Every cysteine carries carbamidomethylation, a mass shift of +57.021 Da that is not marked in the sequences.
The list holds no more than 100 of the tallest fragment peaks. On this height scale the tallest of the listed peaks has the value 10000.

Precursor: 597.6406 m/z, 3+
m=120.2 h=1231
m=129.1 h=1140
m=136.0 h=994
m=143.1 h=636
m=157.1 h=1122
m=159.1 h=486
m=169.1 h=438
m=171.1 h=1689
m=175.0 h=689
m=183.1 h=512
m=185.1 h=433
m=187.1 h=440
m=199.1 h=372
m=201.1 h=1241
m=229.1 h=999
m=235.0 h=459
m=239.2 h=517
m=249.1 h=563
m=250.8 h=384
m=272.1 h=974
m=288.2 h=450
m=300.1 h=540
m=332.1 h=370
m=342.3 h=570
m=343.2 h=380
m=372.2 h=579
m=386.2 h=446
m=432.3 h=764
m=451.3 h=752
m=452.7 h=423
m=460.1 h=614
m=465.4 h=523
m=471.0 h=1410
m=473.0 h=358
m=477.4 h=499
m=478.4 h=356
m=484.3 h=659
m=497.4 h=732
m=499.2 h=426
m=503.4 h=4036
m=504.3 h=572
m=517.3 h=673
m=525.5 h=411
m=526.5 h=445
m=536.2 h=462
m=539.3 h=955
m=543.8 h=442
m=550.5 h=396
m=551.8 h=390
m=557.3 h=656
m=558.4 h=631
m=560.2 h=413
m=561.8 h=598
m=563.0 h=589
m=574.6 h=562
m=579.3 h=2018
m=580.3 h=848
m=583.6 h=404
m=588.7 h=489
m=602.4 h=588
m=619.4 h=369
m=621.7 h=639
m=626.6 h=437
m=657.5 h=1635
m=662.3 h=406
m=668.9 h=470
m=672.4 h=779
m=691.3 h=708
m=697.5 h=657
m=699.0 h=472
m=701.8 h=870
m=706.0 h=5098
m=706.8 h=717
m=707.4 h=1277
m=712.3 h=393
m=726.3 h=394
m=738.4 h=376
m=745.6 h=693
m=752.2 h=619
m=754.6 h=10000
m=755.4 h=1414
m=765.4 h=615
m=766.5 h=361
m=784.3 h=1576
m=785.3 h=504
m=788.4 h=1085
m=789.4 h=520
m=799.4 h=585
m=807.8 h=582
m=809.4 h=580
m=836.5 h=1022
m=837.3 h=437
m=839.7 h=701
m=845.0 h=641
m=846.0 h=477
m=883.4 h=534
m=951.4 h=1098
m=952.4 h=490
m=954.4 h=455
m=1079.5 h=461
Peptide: IGLPPAYKDAWFCPR [99%]
Calculated mass: 1789.8974 Da; Error: +1.4 ppm; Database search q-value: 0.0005; Measured neutral mass: 1789.900 Da
Matched peaks:
* 120.2 = imm. F
* 136.0 = imm. Y
* 157.1 = y1-H2O
* 159.1 = imm. W
* 171.1 = b2
* 175.0 = y1
* 272.1 = y2
* 432.3 = y3
* 471.0 = y11+++
* 503.4 = y12+++
* 579.3 = y4
* 580.3 = y4 M+1
* 657.5 = y10++
* 706.0 = y11++
* 712.3 = b7
* 754.6 = y12++
* 765.4 = y5
* 766.5 = y5 M+1
* 836.5 = y6
* 837.3 = y6 M+1
* 951.4 = y7
* 952.4 = y7 M+1
* 1079.5 = y8

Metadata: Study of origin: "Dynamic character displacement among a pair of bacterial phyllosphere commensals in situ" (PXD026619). Species in the dataset: Rhizobium sp. Leaf68 and Sphingomonas sp. Leaf257. The enzyme used for digestion was trypsin. The spectra come from Orbitrap Fusion, and fragmentation was by HCD. Fragments were measured at unit resolution, so match them within 0.5 m/z.